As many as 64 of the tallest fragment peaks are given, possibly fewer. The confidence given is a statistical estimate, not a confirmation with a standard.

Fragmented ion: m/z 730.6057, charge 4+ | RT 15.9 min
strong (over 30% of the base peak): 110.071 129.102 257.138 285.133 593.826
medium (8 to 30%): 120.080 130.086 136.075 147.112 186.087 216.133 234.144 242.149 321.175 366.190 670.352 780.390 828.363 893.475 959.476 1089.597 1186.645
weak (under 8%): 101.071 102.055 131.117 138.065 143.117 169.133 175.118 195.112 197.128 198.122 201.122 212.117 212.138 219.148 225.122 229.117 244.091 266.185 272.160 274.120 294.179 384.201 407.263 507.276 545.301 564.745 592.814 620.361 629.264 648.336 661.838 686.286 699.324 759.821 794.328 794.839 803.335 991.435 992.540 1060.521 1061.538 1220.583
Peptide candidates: {"HFVNSNEYHENFSKPPVIC(cam)LSVSSK": 0.99}
Calculated monoisotopic mass: 2918.4021 Da; Precursor error: -2.9 ppm; Share of listed intensity explained: 80%; Cleavages seen: 19 of 24; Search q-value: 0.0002
Identified fragments: 147.11 [y(1)] | 234.14 [y(2)] | 321.18 [y(3)] | 507.28 [y(5)] | 620.36 [y(6)] | 780.39 [y(7)] | 893.48 [y(8)] | 992.54 [y(9)] | 1089.60 [y(10)] | 545.30 [y(10)^2+] | 1186.65 [y(11)] | 593.83 [y(11)^2+] | 285.13 [b(2)] | 384.20 [b(3)] | 699.32 [b(6)] | 828.36 [b(7)] | 564.75 [b(9)^2+] | 629.26 [b(10)^2+] | 686.29 [b(11)^2+] | 759.82 [b(12)^2+] | 803.34 [b(13)^2+] | 129.10 [y(1)-H2O] | 130.09 [y(1)-NH3] | 216.13 [y(2)-H2O] | 366.19 [b(3)-H2O] | 794.33 [b(13)-H2O^2+] | 257.14 [a(2)] | 169.13 [internal PV-CO] | 195.11 [internal PP] | 197.13 [internal PV] | 201.12 [internal LS] | 244.09 [internal NE] | 274.12 [internal IC(cam)] | 294.18 [internal PPV] | 407.26 [internal PPVI] | 670.35 [internal PVIC(cam)LS] | 102.06 [imm(E)] | 110.07 [imm(H)] | 120.08 [imm(F)] | 136.08 [imm(Y)]

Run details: The protease used was trypsin. Peptides were fragmented with HCD and the spectra were recorded on Q Exactive HF.